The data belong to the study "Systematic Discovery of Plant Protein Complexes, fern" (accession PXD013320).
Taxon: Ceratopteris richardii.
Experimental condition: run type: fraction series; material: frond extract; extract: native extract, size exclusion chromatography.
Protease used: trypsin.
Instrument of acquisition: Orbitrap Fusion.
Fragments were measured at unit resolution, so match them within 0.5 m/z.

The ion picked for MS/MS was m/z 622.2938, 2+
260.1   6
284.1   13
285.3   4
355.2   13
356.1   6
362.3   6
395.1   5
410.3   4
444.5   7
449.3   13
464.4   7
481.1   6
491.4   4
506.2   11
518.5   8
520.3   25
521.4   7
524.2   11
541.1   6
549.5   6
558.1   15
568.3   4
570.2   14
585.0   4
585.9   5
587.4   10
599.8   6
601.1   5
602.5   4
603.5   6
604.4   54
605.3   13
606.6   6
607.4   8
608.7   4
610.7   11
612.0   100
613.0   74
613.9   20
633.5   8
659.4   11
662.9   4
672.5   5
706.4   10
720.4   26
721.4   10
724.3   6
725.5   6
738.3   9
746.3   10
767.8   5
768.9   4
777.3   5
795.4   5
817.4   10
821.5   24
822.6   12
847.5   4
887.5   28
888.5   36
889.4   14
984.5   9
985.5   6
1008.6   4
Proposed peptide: SGDYTSLASTGGK
How sure: 0.99
Alternative assignments: none close
Modifications: none
Elemental formula: C51H82N14O22
Theoretical neutral mass: 1242.5728 Da
Matched intensity: 25%
Bonds covered: 7 of 12
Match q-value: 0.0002
From protein: Uncharacterized protein (KP509_04G096200, A0A8T2UYA2)
Taxon: Ceratopteris richardii
Peak assignments:
260.1   6 b3
284.1   13 none
285.3   4 none
355.2   13 none
356.1   6 none
362.3   6 y4
395.1   5 a4
410.3   4 none
444.5   7 none
449.3   13 y5
464.4   7 none
481.1   6 none
491.4   4 none
506.2   11 b5-H2O
518.5   8 none
520.3   25 y6
521.4   7 y6 iso1
524.2   11 b5
541.1   6 none
549.5   6 none
558.1   15 none
568.3   4 none
570.2   14 none
585.0   4 none
585.9   5 none
587.4   10 none
599.8   6 none
601.1   5 none
602.5   4 none
603.5   6 none
604.4   54 none
605.3   13 none
606.6   6 none
607.4   8 none
608.7   4 none
610.7   11 none
612.0   100 none
613.0   74 none
613.9   20 none
633.5   8 y7
659.4   11 none
662.9   4 none
672.5   5 none
706.4   10 b7-H2O
720.4   26 y8
721.4   10 y8 iso1
724.3   6 b7
725.5   6 none
738.3   9 none
746.3   10 none
767.8   5 none
768.9   4 none
777.3   5 b8-H2O
795.4   5 b8
817.4   10 none
821.5   24 y9
822.6   12 y9 iso1
847.5   4 none
887.5   28 none
888.5   36 none
889.4   14 none
984.5   9 y10
985.5   6 y10 iso1
1008.6   4 none